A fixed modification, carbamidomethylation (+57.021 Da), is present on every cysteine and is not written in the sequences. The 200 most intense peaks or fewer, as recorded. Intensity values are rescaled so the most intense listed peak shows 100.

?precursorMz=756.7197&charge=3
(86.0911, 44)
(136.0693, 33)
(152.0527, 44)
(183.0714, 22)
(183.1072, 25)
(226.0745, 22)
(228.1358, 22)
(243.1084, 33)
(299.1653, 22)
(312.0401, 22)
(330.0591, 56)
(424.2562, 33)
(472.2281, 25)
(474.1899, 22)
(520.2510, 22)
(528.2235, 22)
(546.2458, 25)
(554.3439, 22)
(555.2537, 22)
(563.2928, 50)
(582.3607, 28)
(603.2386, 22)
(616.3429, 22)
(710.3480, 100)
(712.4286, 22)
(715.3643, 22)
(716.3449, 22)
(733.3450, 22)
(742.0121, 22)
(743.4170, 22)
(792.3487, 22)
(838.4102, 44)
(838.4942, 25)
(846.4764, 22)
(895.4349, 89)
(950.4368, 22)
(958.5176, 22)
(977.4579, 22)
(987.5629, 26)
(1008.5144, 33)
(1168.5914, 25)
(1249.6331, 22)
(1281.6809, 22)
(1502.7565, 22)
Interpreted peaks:
- 710.3480: y6
- 838.4102: y7
- 895.4349: y8
- 1008.5144: y9
- 228.1358: b2
- 582.3607: b5
- 546.2458: y5-17
Proposed peptide: INQIIFEELCLGQFTEASR
P(correct): 90%
Formula: C100H158N26O32S
Calculated mass: 2267.1256 Da
Bond coverage: 6 of 18
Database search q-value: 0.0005
Source protein: L-aspartate/glutamate-specific racemase (ygeA, A0A0H3JGH6)
Position in protein: 157-175
Protein's organism: Escherichia coli
Residues whose order the peaks leave open: I1-N2, Q3-I5, F6-C10, F14-R19

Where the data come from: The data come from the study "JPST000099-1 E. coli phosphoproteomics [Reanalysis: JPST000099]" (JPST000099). Sample species: Escherichia coli. Sample details: extract: phosphopeptide enrichment. The proteins underwent trypsin digestion. MS used: TripleTOF 5600.